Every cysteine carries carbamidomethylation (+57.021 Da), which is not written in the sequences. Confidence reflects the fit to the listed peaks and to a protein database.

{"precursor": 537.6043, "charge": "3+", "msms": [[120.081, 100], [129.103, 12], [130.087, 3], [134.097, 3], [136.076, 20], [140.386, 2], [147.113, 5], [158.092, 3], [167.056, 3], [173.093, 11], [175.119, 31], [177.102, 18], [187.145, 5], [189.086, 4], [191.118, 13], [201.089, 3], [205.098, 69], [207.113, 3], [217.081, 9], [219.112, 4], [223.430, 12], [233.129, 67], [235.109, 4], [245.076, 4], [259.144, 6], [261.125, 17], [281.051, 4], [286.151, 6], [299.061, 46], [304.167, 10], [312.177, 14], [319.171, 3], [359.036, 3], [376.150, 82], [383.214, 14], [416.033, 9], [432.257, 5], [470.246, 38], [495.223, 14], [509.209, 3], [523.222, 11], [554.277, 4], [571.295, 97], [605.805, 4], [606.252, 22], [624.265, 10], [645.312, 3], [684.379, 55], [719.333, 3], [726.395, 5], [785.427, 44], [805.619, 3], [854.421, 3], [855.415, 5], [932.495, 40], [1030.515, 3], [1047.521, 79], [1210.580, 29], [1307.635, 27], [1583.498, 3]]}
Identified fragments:
175.119 → y1+
312.177 → y2+
383.214 → y3+
470.246 → y4+
571.295 → y5+
286.151 → y5++
684.379 → y6+
785.427 → y7+
932.495 → y8+
1047.521 → y9+
1210.580 → y10+
1307.635 → y11+
205.098 → b2+
304.167 → b3+
158.092 → y1-NH3+
645.312 → y11-H2O++
177.102 → a2+
189.086 → int(TS)
233.129 → int(PY-CO)
261.125 → int(PY)
376.150 → int(PYD)
523.222 → int(PYDF)
624.265 → int(PYDFT)
120.081 → imm. F
136.076 → imm. Y
Candidates, best first:
* FGVPYDFTITSAHR - 0.99
Modified residues: none | Elemental formula: C75H107N19O21 | Theoretical neutral mass: 1609.7889 Da | Error: +1.4 ppm | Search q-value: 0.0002 | Observed mass: 1609.791 Da | Residues whose order the peaks leave open: F1-G2

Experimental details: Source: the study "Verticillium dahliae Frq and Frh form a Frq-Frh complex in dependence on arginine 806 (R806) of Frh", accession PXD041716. The biological material was derived from Verticillium dahliae JR2. Experimental condition: strain: JR2; material: mycelium; medium: simulated xylem medium; time: 2 days; extract: GFP pull-down eluate. Enzyme: trypsin. Recorded on Q Exactive HF. Multiply charged fragments may be listed at their singly charged m/z, since the data were charge-deconvoluted.